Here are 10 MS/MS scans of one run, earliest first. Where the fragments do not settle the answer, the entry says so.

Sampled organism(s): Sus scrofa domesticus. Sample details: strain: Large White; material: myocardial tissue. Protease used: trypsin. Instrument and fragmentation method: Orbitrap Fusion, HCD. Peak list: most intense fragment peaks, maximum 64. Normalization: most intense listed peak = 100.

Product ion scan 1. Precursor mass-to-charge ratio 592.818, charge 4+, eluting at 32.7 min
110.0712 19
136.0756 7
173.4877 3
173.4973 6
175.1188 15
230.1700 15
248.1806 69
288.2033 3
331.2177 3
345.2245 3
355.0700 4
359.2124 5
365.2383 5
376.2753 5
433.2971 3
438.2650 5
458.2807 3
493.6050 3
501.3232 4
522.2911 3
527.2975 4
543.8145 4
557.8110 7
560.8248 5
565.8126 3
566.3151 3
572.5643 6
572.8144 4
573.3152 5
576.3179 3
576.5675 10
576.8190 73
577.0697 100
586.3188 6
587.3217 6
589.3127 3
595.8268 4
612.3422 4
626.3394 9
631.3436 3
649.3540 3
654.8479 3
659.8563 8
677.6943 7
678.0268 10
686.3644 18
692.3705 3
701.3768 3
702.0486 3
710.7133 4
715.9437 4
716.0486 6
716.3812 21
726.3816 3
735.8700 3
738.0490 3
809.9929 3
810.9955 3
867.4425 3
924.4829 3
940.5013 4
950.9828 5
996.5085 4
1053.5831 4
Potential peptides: no confident match

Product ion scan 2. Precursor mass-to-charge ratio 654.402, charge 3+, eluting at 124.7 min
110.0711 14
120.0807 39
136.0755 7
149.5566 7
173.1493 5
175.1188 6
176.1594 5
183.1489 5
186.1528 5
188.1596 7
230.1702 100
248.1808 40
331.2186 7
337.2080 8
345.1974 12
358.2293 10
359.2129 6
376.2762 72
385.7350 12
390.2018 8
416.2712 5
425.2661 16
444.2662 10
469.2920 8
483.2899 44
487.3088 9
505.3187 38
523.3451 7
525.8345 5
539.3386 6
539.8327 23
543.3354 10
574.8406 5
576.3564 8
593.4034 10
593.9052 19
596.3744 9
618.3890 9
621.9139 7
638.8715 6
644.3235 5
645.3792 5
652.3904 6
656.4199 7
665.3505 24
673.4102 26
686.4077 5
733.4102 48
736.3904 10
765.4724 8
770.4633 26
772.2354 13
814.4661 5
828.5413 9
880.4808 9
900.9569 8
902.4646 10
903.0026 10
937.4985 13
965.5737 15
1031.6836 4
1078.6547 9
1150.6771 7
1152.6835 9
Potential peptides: {"[+229.1629]-IGLAEGLESEK[+229.1629]K[+229.1629]": "25%", "other": "75%"}
Ions assigned: 230.1702 [intact tag], 376.2762 [y1], 539.8327 [y5++], 596.3744 [y6++], 770.4633 [b6], 1078.6547 [y5]

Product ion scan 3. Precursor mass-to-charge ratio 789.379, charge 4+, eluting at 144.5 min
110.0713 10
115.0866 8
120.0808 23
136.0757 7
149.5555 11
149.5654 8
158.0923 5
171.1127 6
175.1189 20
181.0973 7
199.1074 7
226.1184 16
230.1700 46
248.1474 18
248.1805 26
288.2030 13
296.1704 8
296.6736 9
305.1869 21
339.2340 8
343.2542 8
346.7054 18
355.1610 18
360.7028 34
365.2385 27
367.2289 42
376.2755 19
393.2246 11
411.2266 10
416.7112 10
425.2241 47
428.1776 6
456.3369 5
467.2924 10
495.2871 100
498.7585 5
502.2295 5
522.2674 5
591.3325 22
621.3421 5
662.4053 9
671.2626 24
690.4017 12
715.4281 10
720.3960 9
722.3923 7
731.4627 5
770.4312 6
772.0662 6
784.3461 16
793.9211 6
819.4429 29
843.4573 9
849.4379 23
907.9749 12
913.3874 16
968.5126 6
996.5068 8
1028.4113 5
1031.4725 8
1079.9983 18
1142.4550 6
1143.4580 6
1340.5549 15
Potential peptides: unknown

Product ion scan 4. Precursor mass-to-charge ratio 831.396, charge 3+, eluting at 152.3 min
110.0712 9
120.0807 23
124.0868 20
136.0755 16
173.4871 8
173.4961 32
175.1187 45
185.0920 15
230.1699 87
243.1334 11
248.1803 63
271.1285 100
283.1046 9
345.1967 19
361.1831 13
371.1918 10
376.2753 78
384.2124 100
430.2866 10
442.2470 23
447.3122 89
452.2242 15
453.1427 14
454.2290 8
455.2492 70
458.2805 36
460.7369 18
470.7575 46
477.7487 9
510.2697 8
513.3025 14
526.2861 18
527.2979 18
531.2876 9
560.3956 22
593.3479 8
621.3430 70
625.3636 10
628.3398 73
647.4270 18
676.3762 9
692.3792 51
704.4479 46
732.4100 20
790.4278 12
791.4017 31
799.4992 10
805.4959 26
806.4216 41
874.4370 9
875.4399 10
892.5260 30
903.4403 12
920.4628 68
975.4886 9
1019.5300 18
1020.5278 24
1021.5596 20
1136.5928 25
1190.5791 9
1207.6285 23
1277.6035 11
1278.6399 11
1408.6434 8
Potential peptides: unidentified

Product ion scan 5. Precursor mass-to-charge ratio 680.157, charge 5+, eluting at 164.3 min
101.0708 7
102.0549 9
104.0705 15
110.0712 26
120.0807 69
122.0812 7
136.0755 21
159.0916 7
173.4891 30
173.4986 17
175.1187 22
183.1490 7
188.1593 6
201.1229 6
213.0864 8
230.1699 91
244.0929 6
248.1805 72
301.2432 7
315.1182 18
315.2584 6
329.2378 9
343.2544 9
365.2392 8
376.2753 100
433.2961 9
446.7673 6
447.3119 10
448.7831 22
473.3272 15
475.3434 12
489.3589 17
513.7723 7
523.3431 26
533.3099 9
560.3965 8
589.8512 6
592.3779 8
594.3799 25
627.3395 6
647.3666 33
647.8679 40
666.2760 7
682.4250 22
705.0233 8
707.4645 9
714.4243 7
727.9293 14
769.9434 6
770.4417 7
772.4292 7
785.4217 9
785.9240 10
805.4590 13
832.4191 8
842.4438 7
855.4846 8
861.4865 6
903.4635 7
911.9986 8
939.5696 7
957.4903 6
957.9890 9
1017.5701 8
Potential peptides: unidentified

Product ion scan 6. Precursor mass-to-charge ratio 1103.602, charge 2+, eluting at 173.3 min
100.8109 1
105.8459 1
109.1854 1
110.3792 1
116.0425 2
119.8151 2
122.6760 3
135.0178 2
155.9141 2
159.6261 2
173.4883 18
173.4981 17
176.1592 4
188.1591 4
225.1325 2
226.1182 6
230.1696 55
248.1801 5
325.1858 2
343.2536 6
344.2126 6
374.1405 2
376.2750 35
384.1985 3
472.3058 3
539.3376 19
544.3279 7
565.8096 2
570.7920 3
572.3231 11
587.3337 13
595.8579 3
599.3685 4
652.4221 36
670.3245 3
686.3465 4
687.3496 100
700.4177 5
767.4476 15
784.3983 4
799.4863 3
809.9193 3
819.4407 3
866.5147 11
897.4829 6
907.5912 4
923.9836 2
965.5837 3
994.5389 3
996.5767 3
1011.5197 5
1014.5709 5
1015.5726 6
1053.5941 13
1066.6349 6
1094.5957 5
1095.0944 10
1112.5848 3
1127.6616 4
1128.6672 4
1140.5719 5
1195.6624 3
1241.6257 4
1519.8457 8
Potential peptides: unassigned

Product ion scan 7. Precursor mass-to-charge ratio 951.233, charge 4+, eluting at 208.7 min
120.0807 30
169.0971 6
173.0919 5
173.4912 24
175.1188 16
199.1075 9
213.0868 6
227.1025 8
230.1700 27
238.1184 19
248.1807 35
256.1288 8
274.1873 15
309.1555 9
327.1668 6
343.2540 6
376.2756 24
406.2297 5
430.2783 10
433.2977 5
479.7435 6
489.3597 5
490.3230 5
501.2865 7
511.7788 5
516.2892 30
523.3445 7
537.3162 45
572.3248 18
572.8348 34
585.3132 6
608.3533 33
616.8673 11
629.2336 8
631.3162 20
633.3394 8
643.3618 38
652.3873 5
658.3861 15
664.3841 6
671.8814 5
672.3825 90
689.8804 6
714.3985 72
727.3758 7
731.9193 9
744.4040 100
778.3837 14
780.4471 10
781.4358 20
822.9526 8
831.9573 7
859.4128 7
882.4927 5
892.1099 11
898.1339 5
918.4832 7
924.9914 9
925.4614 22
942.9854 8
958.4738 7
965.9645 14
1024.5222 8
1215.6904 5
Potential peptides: unidentified

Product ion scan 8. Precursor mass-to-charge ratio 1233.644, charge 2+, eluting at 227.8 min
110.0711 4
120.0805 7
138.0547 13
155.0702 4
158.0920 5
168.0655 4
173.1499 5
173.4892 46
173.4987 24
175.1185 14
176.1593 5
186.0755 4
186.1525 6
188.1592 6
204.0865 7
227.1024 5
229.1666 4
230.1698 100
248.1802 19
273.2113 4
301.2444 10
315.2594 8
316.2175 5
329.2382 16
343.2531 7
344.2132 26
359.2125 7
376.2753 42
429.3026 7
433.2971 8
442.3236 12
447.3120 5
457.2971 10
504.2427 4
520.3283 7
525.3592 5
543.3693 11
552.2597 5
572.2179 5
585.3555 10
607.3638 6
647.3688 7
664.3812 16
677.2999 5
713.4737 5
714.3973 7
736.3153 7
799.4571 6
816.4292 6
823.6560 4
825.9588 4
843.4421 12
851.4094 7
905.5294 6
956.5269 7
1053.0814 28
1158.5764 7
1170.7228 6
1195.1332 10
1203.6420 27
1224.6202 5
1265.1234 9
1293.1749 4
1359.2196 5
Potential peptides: {"[+229.1629]-NLQEEISDLTTQTAETSK[+229.1629]": "65%", "other": "35%"}
Ions assigned: 230.1698 [intact tag], 316.2175 [a1], 344.2132 [b1], 376.2753 [y1], 429.3026 [a2], 457.2971 [b2], 585.3555 [b3], 714.3973 [b4], 843.4421 [b5], 956.5269 [b6], 1158.5764 [b8]

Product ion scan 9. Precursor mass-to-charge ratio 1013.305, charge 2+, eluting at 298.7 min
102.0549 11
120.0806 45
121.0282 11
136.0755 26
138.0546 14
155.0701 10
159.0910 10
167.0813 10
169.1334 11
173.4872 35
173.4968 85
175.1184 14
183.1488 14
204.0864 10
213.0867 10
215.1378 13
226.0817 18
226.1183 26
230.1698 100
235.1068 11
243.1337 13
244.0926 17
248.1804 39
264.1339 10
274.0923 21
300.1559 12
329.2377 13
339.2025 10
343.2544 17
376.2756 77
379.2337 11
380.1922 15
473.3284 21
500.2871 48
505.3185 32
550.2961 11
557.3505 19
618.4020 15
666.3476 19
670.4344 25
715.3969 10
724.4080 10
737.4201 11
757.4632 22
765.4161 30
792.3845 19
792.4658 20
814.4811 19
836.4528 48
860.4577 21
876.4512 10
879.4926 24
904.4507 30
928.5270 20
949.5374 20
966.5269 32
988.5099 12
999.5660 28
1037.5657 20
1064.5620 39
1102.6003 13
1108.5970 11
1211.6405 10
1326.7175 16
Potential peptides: no peptide assigned
Seems to contain ions of: [+229.1629]-VLDLSGNALEALPPGQGLGPAEPPSLPQLQSLNLSGNR, 4+, precursor 1013.05. Ions: 175.1184 [y1], 557.3505 [b3], 670.4344 [b4], 757.4632 [b5], 860.4577 [y8], 928.5270 [b7], 999.5660 [b8], 1326.7175 [y12]

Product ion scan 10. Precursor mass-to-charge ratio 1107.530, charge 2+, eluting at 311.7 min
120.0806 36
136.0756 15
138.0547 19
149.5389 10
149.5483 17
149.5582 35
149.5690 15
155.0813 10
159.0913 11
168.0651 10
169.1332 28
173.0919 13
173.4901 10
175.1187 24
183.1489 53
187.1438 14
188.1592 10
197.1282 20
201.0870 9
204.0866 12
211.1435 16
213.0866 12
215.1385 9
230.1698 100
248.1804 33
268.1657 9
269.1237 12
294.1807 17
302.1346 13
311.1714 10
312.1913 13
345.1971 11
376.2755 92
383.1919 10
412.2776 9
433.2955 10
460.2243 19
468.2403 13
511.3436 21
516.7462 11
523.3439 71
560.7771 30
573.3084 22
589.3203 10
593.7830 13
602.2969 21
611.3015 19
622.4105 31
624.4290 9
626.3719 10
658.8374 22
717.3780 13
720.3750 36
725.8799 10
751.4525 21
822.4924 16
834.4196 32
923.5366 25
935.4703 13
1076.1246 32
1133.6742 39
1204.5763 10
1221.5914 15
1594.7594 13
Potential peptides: not identified